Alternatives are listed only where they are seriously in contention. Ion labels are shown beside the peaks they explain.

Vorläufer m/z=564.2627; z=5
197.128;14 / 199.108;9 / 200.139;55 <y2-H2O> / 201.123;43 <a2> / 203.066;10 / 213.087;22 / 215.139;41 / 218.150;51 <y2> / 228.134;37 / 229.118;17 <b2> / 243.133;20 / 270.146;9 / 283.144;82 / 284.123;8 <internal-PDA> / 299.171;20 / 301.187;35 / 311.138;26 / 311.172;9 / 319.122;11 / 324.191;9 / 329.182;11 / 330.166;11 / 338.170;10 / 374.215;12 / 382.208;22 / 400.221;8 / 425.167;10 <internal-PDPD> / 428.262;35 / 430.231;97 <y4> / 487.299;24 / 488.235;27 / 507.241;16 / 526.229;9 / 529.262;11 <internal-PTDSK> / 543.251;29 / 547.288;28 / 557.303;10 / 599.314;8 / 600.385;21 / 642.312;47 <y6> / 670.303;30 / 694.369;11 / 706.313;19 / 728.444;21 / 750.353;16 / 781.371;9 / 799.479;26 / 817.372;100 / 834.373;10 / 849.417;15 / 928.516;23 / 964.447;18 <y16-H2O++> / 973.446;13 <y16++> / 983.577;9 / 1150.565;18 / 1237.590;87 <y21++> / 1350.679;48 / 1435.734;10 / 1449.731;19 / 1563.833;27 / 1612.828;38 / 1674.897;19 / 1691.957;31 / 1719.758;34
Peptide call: IDDPTDSKPEDWDKPEH[+57.0215]IPDPDAK (10%) or IDDPTDSKPEDWD[+57.0215]KPEHIPDPDAK (5%) or IDDPTDSKPED[+57.0215]WDKPEHIPDPDAK (5%) or IDDPTDSKPEDWDK[+57.0215]PEHIPDPDAK (5%) or other (75%)
Localization is not certain.

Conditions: The sample was taken from Mus musculus. Sample details: strain: NOD; material: pancreatic islets. The proteins had been digested by trypsin. Spectra from timsTOF. Processing: isotope clusters collapsed and converted to charge 1; other peaks left as measured.